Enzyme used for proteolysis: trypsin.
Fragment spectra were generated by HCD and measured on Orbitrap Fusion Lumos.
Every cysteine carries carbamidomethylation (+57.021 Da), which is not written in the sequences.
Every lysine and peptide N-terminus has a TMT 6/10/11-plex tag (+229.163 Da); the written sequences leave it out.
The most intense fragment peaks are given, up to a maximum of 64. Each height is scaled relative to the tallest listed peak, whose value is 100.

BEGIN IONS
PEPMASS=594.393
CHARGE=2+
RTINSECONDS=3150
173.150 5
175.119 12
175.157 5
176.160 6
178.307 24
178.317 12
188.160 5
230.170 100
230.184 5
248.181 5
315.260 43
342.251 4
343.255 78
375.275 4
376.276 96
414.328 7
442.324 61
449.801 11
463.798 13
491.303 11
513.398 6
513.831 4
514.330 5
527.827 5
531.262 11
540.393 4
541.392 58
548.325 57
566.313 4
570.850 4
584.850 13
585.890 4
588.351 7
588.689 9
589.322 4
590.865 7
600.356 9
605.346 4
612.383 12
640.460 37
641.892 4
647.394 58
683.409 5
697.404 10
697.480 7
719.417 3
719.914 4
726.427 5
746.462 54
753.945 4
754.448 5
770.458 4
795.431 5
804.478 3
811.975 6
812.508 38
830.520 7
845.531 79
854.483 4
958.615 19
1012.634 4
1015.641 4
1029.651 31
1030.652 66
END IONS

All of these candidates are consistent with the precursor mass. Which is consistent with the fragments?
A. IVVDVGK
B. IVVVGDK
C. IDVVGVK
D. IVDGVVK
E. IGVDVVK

Candidate B, IVVVGDK. Matches among the b and y ions: 8 for A, 12 for B, 4 for C, 6 for D and 4 for E.

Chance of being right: 99%
Annotated peaks:
376.276  y1
491.303  y2
548.325  y3
647.394  y4
746.462  y5
845.531  y6
343.255  b1
442.324  b2
541.392  b3
640.460  b4
697.480  b5
812.508  b6
315.260  a1
414.328  a2
513.398  a3
230.170  cleaved tag